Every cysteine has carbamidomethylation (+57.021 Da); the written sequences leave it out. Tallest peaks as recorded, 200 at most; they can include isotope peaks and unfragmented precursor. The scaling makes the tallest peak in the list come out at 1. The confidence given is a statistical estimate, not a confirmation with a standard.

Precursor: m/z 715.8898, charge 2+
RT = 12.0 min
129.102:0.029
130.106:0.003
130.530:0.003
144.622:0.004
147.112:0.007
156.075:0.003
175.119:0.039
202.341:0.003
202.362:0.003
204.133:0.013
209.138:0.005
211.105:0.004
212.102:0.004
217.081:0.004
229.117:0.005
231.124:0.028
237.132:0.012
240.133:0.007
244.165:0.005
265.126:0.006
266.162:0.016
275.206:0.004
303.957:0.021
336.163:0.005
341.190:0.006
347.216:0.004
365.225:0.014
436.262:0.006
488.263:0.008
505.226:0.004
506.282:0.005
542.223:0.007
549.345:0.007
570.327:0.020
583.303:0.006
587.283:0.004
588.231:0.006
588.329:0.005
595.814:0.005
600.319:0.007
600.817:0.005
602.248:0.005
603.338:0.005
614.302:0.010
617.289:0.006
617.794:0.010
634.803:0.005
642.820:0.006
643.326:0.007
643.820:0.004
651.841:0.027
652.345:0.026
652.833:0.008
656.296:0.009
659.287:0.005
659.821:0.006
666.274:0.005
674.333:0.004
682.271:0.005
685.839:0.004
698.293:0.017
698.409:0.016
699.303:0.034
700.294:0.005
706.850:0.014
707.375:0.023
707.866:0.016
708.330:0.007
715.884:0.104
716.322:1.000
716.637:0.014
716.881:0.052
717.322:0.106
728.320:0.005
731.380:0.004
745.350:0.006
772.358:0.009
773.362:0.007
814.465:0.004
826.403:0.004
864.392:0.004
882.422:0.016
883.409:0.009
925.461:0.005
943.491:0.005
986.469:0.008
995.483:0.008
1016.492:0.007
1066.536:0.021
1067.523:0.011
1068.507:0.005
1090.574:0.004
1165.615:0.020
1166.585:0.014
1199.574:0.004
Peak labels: 129.10: y1-H2O; 130.11: y1-H2O 13C; 147.11: y1; 204.13: y2; 266.16: b2; 341.19: y3; 347.22: b3-H2O; 365.23: b3; 436.26: b4; 488.26: y4; 549.35: b5; 583.30: y10 2+; 617.29: y5; 642.82: b11 2+; 643.33: y11-NH3 2+; 651.84: y11 2+; 652.35: y11 2+ 13C; 707.38: p-NH3 2+; 715.88: p 2+; 728.32: y6-NH3; 745.35: y6; 814.47: b7; 864.39: y7-H2O; 882.42: y7; 943.49: b8; 995.48: y8; 1066.54: y9; 1090.57: b9; 1165.62: y10
Leading candidate: KHVALHQEFHGK
Posterior probability: 0.99
Modifications: none | Elemental formula: C65H99N21O16 | Monoisotopic mass: 1429.7579 Da | Bonds covered: 11 of 11 | Source protein: Protein FMC1 homolog (FMC1, Q96HJ9) | Order not shown by the fragments: none

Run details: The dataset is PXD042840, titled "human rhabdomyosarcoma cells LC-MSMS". The sample originates from Homo sapiens. Sample conditions: strain: RD cell line; EV-A71 strain H; material: cells; medium: DMEM with 2% FBS; treatment: EV-A71 infection + Pien Tze Huang; dose: 20 µg/mL Pien Tze Huang; MOI 0.01; time: 24 h. Digest: trypsin. MS/MS on Q Exactive HF, fragmentation by HCD.